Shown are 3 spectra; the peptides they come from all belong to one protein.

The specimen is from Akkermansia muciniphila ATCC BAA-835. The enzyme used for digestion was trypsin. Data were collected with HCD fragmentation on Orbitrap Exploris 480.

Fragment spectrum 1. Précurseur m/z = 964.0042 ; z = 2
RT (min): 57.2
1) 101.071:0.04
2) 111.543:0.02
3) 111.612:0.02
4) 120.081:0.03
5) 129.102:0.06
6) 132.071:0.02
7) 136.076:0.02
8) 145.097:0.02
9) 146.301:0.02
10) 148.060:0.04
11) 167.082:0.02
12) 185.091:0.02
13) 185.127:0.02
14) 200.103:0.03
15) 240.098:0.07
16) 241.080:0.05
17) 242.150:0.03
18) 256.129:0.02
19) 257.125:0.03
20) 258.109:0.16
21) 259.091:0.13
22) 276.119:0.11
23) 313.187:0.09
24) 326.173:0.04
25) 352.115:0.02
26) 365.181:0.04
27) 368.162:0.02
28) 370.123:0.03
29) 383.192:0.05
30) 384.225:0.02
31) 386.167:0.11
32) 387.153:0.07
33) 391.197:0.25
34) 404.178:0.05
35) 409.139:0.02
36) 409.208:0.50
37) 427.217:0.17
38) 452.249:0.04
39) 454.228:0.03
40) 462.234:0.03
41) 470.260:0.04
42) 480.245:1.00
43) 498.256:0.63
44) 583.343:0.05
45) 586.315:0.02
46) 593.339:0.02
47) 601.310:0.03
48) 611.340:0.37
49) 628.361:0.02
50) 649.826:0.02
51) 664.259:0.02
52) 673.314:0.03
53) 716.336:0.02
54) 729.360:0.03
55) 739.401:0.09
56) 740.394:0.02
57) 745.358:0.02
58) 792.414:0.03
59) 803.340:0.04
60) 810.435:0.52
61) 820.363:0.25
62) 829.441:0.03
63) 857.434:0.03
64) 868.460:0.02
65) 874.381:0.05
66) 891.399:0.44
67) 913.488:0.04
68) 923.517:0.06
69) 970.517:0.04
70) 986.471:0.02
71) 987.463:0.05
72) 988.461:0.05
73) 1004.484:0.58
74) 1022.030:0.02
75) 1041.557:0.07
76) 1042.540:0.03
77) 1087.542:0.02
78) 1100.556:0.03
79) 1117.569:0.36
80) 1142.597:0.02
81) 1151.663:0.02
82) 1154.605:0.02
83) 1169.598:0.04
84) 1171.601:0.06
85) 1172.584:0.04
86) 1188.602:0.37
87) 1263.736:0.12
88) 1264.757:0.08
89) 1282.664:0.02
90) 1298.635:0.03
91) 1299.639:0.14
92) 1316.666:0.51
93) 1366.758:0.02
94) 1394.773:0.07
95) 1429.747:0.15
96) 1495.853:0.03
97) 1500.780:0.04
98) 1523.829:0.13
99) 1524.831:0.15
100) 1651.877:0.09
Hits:
  (pyro)-QLTTAIQAIIARMEQQE (99%)
Ion assignments: 101.07 -> immonium Q, 148.06 -> y1, 185.13 -> internal AI, 200.10 -> internal QA, 242.15 -> internal IQ, 257.13 -> internal QQ, 258.11 -> y2-18, 259.09 -> y2-17, 276.12 -> y2, 313.19 -> internal AIQ, 326.17 -> b3, 384.23 -> internal AIQA, 386.17 -> y3-18, 387.15 -> y3-17, 404.18 -> y3, 409.21 -> b4-18, 427.22 -> b4, 470.26 -> a5, 480.25 -> b5-18, 498.26 -> b5, 583.34 -> a6, 611.34 -> b6, 649.83 -> y11-18^2, 664.26 -> y5, 739.40 -> b7, 803.34 -> y6-17, 810.44 -> b8, 820.36 -> y6, 874.38 -> y7-17, 891.40 -> y7, 923.52 -> b9, 986.47 -> y8-18, 987.46 -> y8-17, 988.46 -> y8-17 M+1, 1004.48 -> y8, 1117.57 -> y9, 1188.60 -> y10, 1263.74 -> b12, 1299.64 -> y11-17, 1316.67 -> y11, 1394.77 -> b13, 1429.75 -> y12, 1500.78 -> y13, 1523.83 -> b14, 1524.83 -> b14 M+1, 1651.88 -> b15

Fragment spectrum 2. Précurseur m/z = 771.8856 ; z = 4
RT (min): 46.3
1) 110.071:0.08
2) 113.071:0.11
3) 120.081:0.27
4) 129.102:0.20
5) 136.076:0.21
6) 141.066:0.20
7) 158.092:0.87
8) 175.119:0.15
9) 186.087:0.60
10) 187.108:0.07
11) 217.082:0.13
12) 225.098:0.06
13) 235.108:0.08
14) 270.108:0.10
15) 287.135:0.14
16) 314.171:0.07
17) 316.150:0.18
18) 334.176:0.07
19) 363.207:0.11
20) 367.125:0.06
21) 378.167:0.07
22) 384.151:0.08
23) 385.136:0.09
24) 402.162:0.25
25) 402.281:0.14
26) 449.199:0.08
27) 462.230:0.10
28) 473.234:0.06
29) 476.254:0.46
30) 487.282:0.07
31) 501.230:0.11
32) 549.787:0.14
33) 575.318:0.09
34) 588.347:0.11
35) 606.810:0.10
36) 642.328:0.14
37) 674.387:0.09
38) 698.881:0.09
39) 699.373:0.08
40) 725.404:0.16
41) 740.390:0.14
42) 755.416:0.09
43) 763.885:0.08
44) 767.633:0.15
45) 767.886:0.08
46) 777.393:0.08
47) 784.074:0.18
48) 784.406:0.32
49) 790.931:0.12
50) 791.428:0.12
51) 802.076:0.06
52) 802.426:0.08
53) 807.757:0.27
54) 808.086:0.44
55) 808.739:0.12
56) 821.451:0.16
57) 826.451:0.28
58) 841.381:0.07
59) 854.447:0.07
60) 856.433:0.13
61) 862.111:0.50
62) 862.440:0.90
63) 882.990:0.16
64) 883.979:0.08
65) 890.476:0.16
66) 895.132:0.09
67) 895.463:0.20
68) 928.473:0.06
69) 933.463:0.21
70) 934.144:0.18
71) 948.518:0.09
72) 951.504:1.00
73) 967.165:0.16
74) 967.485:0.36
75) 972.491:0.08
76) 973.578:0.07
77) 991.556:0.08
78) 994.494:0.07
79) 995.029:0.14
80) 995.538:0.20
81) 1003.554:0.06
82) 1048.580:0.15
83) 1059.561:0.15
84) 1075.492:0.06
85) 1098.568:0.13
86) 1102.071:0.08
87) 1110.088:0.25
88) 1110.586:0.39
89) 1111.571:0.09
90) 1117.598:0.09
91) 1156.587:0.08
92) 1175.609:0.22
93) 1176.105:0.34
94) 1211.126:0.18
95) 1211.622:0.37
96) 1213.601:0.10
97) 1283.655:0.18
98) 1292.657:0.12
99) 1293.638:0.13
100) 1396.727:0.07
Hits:
  NATDVYAMTESHLAALLANFPEHADKVR (99%)
Ion assignments: 110.07 -> immonium H, 120.08 -> immonium F, 136.08 -> immonium Y, 158.09 -> a2, 175.12 -> y1, 186.09 -> b2, 217.08 -> internal TD, 225.10 -> internal SH, 235.11 -> internal YA, 270.11 -> b3-17, 287.14 -> b3, 316.15 -> internal TDV, 334.18 -> internal VYA, 363.21 -> y6^2, 378.17 -> internal DVY, 384.15 -> b4-18, 385.14 -> b4-17, 402.16 -> b4, 402.28 -> y3, 473.23 -> a5, 476.25 -> y8^2, 501.23 -> b5, 549.79 -> y9^2, 588.35 -> y5, 606.81 -> y10^2, 642.33 -> y11^2, 698.88 -> y12^2, 725.40 -> y6, 740.39 -> y20^3, 755.42 -> y13^2, 767.63 -> prec-17^4, 767.89 -> prec-17^4 M+1, 784.07 -> y21^3, 784.41 -> y21^3 M+1, 790.93 -> y14^2, 791.43 -> y14^2 M+1, 807.76 -> y22^3, 808.09 -> y22^3 M+1, 826.45 -> y15^2, 854.45 -> y7, 862.11 -> y23^3, 862.44 -> y23^3 M+1, 882.99 -> y16^2, 895.13 -> y24^3, 895.46 -> y24^3 M+1, 933.46 -> y25^3, 951.50 -> y8, 967.17 -> y26^3, 995.03 -> y18^2, 995.54 -> y18^2 M+1, 1059.56 -> y19^2, 1098.57 -> y9, 1110.09 -> y20^2, 1110.59 -> y20^2 M+1, 1175.61 -> y21^2, 1176.11 -> y21^2 M+1, 1211.13 -> y22^2, 1211.62 -> y22^2 M+1, 1283.66 -> y11, 1292.66 -> y23^2, 1396.73 -> y12

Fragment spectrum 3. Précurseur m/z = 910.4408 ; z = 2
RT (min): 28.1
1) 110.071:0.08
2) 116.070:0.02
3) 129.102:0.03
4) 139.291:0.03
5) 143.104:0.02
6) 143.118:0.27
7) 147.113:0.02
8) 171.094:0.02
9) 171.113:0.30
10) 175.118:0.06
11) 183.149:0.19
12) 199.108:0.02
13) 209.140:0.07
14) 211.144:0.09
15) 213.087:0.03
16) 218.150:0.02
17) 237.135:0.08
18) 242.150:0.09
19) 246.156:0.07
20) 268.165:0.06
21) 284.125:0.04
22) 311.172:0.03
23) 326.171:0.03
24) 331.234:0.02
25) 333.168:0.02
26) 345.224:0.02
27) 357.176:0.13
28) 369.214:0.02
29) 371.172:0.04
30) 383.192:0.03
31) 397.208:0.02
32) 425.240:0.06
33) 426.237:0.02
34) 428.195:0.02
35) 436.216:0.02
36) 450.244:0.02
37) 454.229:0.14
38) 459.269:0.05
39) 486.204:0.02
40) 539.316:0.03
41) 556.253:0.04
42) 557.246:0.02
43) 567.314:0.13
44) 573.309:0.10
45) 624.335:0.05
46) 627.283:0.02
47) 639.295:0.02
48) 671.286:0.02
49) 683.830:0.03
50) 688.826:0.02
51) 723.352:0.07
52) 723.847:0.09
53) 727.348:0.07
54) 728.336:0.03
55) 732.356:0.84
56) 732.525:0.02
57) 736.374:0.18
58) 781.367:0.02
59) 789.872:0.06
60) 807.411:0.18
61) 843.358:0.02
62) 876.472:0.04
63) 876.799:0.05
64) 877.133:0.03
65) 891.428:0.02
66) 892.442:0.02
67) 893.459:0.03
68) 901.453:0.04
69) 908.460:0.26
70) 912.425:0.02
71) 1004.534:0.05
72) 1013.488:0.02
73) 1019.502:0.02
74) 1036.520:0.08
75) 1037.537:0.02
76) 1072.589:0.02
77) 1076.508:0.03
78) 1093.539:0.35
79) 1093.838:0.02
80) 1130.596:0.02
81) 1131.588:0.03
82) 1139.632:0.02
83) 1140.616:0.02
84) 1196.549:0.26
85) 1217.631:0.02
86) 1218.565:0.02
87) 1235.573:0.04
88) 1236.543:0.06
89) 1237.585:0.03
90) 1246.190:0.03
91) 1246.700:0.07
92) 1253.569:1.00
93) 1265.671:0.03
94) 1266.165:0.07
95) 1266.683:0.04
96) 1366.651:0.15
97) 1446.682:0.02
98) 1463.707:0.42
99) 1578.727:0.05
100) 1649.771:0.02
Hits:
  GIADPIGCGQTAYNNVAR (99%)
Ion assignments: 143.12 -> a2, 171.11 -> b2, 175.12 -> y1, 183.15 -> internal PI-28, 211.14 -> internal PI, 213.09 -> internal DP, 242.15 -> b3, 246.16 -> y2, 268.17 -> internal PIG, 284.13 -> internal ADP, 326.17 -> internal DPI, 345.22 -> y3, 357.18 -> b4, 371.17 -> internal PIGC, 383.19 -> internal DPIG, 397.21 -> internal IADP, 426.24 -> a5, 428.20 -> internal PIGCG, 436.22 -> b5-18, 454.23 -> b5, 459.27 -> y4, 539.32 -> a6, 556.25 -> internal PIGCGQ, 567.31 -> b6, 573.31 -> y5, 624.34 -> b7, 627.28 -> y12^2, 683.83 -> y13^2, 723.35 -> y14-18^2, 723.85 -> y14-17^2, 727.35 -> b8, 732.36 -> y14^2, 736.37 -> y6, 789.87 -> y15^2, 807.41 -> y7, 891.43 -> y8-17, 908.46 -> y8, 912.43 -> b10, 1036.52 -> y9, 1076.51 -> y10-17, 1093.54 -> y10, 1196.55 -> y11, 1236.54 -> y12-17, 1253.57 -> y12, 1366.65 -> y13, 1446.68 -> y14-17, 1463.71 -> y14, 1578.73 -> y15, 1649.77 -> y16

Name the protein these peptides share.
protein-tyrosine-phosphatase (Amuc_1697, B2UM71).

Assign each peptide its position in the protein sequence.
NATDVYAMTESHLAALLANFPEHADKVR (80-107), GIADPIGCGQTAYNNVAR (117-134), QLTTAIQAIIARMEQQE (135-151).

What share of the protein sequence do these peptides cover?
63 of 151 residues; coverage 42%.